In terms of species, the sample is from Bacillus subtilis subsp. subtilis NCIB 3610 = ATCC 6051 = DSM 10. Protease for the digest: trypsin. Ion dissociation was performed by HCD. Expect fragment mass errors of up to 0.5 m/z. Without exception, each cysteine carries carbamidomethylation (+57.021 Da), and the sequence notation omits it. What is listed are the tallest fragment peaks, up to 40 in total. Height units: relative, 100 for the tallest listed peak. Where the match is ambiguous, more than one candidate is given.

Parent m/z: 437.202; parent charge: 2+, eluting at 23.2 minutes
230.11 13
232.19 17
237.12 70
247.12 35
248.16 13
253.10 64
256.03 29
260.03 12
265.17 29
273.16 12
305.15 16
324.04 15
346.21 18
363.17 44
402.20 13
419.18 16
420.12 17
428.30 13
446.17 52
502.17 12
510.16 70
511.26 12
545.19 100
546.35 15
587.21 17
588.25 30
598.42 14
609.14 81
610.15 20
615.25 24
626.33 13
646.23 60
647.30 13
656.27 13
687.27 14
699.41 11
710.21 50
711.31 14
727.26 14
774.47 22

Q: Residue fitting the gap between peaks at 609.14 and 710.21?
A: They sit 101.07 apart, and that matches threonine (T) (residue mass 101.05).

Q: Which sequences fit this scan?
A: YTVM[Oxidation]MGR, probability 0.98

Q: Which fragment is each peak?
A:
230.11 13 ?
232.19 17 y2
237.12 70 a2
247.12 35 b2-H2O
248.16 13 ?
253.10 64 ?
256.03 29 ?
260.03 12 ?
265.17 29 b2
273.16 12 ?
305.15 16 y5++
324.04 15 ?
346.21 18 b3-H2O or y3-NH3
363.17 44 y3
402.20 13 ?
419.18 16 ?
420.12 17 ?
428.30 13 precursor-H2O++
446.17 52 ?
502.17 12 ?
510.16 70 y4
511.26 12 ?
545.19 100 ?
546.35 15 ?
587.21 17 ?
588.25 30 ?
598.42 14 ?
609.14 81 y5
610.15 20 y5 isotope
615.25 24 ?
626.33 13 ?
646.23 60 ?
647.30 13 ?
656.27 13 ?
687.27 14 ?
699.41 11 b6
710.21 50 y6
711.31 14 y6 isotope
727.26 14 ?
774.47 22 ?

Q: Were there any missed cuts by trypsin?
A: It has none.